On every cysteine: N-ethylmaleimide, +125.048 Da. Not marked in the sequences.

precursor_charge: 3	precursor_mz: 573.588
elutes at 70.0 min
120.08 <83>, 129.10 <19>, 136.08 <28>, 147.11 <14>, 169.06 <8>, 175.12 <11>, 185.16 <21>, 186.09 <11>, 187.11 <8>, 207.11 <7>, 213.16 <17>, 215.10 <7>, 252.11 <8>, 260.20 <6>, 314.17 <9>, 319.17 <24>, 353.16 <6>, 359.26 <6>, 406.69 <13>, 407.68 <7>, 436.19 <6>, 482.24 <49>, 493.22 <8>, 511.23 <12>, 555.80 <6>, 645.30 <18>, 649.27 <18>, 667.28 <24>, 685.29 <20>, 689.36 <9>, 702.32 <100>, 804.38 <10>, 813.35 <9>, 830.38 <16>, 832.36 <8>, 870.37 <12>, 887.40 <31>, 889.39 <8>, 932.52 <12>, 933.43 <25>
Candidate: GGHTSASSFGQGYYGSR 99%
Theoretical neutral mass: 1717.7445 Da; Bonds covered: 11 of 16; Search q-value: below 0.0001; From protein: Uncharacterized protein, isoform A (Dmel\CG8001, Q9W091); Residues: 294-310; Protein's organism: Drosophila melanogaster; Measured neutral mass: 1717.742 Da; Order taken from the database: G1-H3, S5-A6, G15-S16
Matched peaks:
y1 175.12
y3 319.17
y4 482.24
y5 645.30
y6 702.32
y7 830.38
y8 887.40
b3 252.11
b4 353.16
b6 511.23
b8 685.29
b9 832.36
b10 889.39
y7-NH3 813.35
y7-H2O(2+) 406.69
y8-NH3 870.37
b6-H2O 493.22
b8-H2O 667.28
b9-H2O(2+) 407.68
b10-H2O(2+) 436.19
int. GQ 186.09
F immonium 120.08
Y immonium 136.08

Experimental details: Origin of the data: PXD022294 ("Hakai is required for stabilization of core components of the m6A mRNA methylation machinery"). The sample under study is from Drosophila melanogaster. Cleavage enzyme: trypsin. Measured on Q Exactive Plus (HCD).